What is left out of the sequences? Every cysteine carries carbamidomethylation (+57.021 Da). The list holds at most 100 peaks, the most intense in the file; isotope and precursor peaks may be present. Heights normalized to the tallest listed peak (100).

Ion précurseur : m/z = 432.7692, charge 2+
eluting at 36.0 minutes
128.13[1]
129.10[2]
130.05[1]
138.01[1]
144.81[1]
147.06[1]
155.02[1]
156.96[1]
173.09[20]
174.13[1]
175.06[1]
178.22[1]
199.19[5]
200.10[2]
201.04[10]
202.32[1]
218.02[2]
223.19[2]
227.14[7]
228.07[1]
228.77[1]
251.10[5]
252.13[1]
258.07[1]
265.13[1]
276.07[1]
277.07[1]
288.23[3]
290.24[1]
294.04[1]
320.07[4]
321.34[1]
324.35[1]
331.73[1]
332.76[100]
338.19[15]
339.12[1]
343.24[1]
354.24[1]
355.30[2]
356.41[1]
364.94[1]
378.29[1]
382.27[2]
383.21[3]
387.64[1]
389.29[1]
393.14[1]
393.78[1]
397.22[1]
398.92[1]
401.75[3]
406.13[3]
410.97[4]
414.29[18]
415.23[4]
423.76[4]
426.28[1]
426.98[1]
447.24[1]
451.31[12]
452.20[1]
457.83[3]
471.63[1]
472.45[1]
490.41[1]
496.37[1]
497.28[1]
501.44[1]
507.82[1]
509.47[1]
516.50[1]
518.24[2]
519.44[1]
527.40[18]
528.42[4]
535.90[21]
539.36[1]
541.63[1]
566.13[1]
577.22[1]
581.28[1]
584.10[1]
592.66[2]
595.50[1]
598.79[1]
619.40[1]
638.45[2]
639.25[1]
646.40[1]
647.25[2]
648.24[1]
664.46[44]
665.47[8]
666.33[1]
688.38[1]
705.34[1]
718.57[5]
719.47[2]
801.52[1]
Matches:
1) TVHIPVAK, probability 99%
PTMs: none | Elemental formula: C40H69N11O10 | Precursor error: +1.1 ppm | Share of listed intensity explained: 70% | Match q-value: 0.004 | Protein match: Polyribonucleotide nucleotidyltransferase (pnp, U1F923) | Position in protein: 586-593 | Precursor neutral mass: 863.524 Da | Specificity: one end was not made by the enzyme | Residues the ladder does not order: P5-A7
Marked peaks: 414.29 y4; 527.40 y5; 664.46 y6; 332.76 y6²⁺; 382.27 y7²⁺; 201.04 b2; 338.19 b3; 451.31 b4; 718.57 b7; 320.07 b3-H2O; 173.09 a2; 423.76 precursor-H2O²⁺; 415.23 y4+i; 452.20 b4+i; 528.42 y5+i; 665.47 y6+i; 719.47 b7+i

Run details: The sample is from Cutibacterium granulosum DSM 20700. Proteolysis: trypsin. These are CID spectra acquired on Orbitrap Fusion Lumos. Fragments were measured at unit resolution, so match them within 0.5 m/z.